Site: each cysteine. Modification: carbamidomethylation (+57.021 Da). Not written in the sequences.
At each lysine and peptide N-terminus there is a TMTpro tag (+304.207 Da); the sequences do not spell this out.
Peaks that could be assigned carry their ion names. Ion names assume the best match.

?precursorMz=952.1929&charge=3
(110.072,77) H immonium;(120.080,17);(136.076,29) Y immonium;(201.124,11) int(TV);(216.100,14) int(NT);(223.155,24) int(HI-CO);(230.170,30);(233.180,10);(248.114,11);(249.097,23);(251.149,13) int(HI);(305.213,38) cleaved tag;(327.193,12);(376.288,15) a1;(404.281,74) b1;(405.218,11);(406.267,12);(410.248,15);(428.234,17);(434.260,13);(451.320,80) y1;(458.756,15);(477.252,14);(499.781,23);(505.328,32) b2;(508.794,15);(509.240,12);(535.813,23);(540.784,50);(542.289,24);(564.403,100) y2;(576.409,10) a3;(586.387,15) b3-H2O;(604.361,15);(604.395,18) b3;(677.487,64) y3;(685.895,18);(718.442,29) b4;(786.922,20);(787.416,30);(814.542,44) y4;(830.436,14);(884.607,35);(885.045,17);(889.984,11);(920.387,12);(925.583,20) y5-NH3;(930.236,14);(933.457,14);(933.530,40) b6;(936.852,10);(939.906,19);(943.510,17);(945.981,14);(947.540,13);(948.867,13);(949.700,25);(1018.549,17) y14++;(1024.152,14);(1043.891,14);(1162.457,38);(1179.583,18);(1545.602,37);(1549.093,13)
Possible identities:
- VTVNTNM(ox)VDLNDYLQHILK: 0.99
Mods: oxidation on M7
Chemical formula: C114[13C]14H210N28[15N]4O38S
Monoisotopic mass: 2853.5556 Da
Error: +0.5 ppm

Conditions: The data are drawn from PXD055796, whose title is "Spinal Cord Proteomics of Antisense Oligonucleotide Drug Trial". The sample analysed here came from Homo sapiens. Sample details: run type: fraction series; material: spinal cord tissue; extract: high-pH reversed-phase peptide fraction; fraction: 24. Protein digestion was performed with trypsin. Spectra were recorded on Orbitrap Astral using HCD fragmentation.